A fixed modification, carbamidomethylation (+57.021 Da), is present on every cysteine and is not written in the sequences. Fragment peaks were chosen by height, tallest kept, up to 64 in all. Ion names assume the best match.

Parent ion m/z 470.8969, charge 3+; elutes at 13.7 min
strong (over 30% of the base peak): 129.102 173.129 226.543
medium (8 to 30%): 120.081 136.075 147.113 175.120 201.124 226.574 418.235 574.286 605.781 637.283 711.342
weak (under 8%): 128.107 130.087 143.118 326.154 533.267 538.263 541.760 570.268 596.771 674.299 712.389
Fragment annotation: a2 = 173.129; y1-H2O = 129.102; y11++ = 605.781; y5 = 574.286; immonium F = 120.081; b2 = 201.124; y1 = 147.113; y6 = 711.342; y10++ = 570.268; y11-H2O++ = 596.771; y9++ = 541.760; y1-NH3 = 130.087
Ranking:
- SIAGSFHHPESNK (confident)
Modified residues: none; Elemental formula: C61H91N19O20; Monoisotopic mass: 1409.6688 Da; Precursor error: +0.1 ppm; Explained intensity: 62%; Cleavages seen: 6 of 12; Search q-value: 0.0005; Neutral mass: 1409.669 Da; Order not shown by the fragments: S1-I2, S5-H7, P9-N12

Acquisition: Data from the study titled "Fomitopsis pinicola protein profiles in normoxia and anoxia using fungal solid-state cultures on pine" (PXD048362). The sample material stems from Fomitopsis pinicola. The protease used was trypsin. These spectra were measured on Orbitrap Exploris 480.